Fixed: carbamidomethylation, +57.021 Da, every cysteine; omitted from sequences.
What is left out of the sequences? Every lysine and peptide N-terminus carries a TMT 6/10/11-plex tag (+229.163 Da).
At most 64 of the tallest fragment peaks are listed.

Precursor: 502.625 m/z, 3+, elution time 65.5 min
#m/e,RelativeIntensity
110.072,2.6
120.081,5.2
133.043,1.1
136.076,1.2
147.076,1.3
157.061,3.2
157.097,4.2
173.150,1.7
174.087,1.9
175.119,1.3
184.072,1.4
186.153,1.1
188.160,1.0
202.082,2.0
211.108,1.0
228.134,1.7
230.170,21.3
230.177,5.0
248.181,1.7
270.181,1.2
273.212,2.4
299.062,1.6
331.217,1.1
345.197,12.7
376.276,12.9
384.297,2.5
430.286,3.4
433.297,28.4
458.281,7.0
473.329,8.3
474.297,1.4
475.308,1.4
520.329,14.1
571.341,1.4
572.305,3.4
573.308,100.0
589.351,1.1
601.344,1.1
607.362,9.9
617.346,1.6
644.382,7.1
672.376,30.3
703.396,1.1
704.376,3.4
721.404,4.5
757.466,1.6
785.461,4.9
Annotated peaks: 573.308: b_3, 672.376: b_4, 433.297: y_2, 230.170: intact tag, 520.329: y_3, 376.276: y_1, 345.197: b_1, 607.362: y_4, 644.382: a_4, 458.281: b_2, 785.461: b_5, 721.404: y_5, 430.286: a_2, 704.376: y_5-NH3, 202.082: int(NS), 174.087: int(NS-CO), 228.134: int(LN), 757.466: a_5, 184.072: int(NS-H2O), 703.396: y_5-H2O, 589.351: y_4-H2O
Matches:
#1 DIDVLNSSGK (99%)
Modified residues: only the fixed ones; Chemical formula: C59[13C]8H114N14[15N]2O22; Monoisotopic mass: 1504.8503 Da; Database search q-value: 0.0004; Order not fixed by the main ion series: none

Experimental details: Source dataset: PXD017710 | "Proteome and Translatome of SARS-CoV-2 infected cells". Organism: Homo sapiens. Experimental condition: run type: fraction series; material: cells; fraction: 4. For digestion, trypsin was used. Fragmentation by HCD; spectra measured on Q Exactive HF.